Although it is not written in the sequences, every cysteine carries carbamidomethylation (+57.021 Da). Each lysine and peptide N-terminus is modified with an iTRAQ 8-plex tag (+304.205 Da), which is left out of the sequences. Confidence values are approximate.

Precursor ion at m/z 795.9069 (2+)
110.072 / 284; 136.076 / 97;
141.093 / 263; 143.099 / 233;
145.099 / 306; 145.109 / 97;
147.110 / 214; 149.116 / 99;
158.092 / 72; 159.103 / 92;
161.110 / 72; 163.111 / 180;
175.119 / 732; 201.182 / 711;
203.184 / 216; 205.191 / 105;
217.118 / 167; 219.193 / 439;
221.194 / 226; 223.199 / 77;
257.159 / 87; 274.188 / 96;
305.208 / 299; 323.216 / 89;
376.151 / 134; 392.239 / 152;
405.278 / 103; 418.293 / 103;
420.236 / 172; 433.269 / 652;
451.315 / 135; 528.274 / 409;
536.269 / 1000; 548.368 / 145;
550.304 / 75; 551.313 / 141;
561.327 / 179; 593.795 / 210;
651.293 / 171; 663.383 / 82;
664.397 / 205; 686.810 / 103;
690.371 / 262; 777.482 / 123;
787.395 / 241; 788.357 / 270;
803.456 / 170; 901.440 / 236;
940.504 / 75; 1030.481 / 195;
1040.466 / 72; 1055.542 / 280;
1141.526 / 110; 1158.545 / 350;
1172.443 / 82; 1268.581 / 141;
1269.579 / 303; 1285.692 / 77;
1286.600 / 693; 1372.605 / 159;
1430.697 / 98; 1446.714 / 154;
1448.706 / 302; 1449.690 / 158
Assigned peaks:
| m/z | ion |
|---|---|
| 110.072 | H immonium |
| 158.092 | y1-NH3 |
| 175.119 | y1 |
| 257.159 | y2-NH3 |
| 274.188 | y2 |
| 405.278 | a1 |
| 433.269 | b1 |
| 528.274 | b6++ |
| 536.269 | y4 |
| 561.327 | b2 |
| 593.795 | b7++ |
| 651.293 | y5 |
| 690.371 | b3 |
| 787.395 | p-NH3++ |
| 788.357 | y6 |
| 803.456 | b4 |
| 901.440 | y7 |
| 940.504 | b5 |
| 1030.481 | y8 |
| 1055.542 | b6 |
| 1141.526 | y9-NH3 |
| 1158.545 | y9 |
Interpretation: QQELHDMMVR
Est. probability: 0.99
Molecular formula: C59[13C]7H111N20[15N]O20S2 | Monoisotopic mass: 1589.7961 Da | Error: +2.0 ppm | Intensity explained: 44% | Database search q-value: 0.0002 | Protein: Moesin/ezrin/radixin homolog 1 (C7M84_016573, A0A3R7PAT7) | Protein positions: 485-494 | Taxon: Penaeus vannamei | Neutral mass: 1589.799 Da | Residues the ladder does not order: none

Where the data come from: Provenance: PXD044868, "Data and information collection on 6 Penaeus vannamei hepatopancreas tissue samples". The origin of the sample is Penaeus vannamei. Experimental condition: material: hepatopancreas; treatment: white spot syndrome virus infection; time: 12 h post infection. The peptides come from proteins digested with trypsin. Measurements were performed with Q Exactive HF as the instrument.